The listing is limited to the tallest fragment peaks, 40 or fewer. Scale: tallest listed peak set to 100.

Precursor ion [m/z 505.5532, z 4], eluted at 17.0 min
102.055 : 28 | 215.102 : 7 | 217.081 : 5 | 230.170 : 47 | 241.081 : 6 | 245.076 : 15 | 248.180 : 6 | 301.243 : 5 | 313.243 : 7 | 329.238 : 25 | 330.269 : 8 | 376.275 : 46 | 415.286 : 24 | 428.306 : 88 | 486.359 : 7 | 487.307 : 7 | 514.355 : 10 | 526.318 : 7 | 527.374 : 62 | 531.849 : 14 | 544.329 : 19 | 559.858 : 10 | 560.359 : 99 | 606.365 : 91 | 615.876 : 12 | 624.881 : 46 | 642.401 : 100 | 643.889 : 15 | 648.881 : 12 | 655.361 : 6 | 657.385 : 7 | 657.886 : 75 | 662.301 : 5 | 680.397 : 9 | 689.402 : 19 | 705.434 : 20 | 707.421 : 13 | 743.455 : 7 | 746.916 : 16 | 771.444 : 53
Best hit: [+229.1629]-VVVDEEGK[+229.1629]VTEK[+229.1629], near certain
Modifications: a TMT 6/10/11-plex tag on the N-terminus, a TMT 6/10/11-plex tag on K8 and a TMT 6/10/11-plex tag on K12; Matched intensity: 92%; Cleavages seen: 10 of 11; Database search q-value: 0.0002; Protein match: Lactose permease-like protein (CTHT_0055680, G0SC27); Location: 536-547; Organism: Chaetomium thermophilum; Precursor neutral mass: 2018.184 Da; Order not fixed by the main ion series: T10-E11
Fragment assignments:
- imm. E, 102.055
- internal VD, 215.102
- internal DE-CO, 217.081
- intact tag, 230.170
- internal DE, 245.076
- a1, 301.243
- b1, 329.238
- y1, 376.275
- internal GK[+229.1629], 415.286
- b2, 428.306
- y2-H2O, 487.307
- internal GK[+229.1629]V, 514.355
- internal EGK[+229.1629]-H2O, 526.318
- b3, 527.374
- y5^2+, 531.849
- internal EGK[+229.1629], 544.329
- y6^2+, 560.359
- y3, 606.365
- y7-H2O^2+, 615.876
- y7^2+, 624.881
- b4, 642.401
- b8-H2O^2+, 648.881
- b8^2+, 657.886
- y8-H2O^2+, 680.397
- y8^2+, 689.402
- y4, 705.434
- b9^2+, 707.421
- y9^2+, 746.916
- b5, 771.444

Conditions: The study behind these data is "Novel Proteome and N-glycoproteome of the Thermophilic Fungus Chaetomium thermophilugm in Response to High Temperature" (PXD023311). Sample from Thermochaetoides thermophila. The sample: strain: CGMCC 3.17990; material: mycelium; medium: CCM medium; time: 3 days growth; temperature: 30, 50 and 55 °C mixed in one TMT set; fraction: 9. Protease: trypsin. Instrument and fragmentation method: Q Exactive Plus, HCD.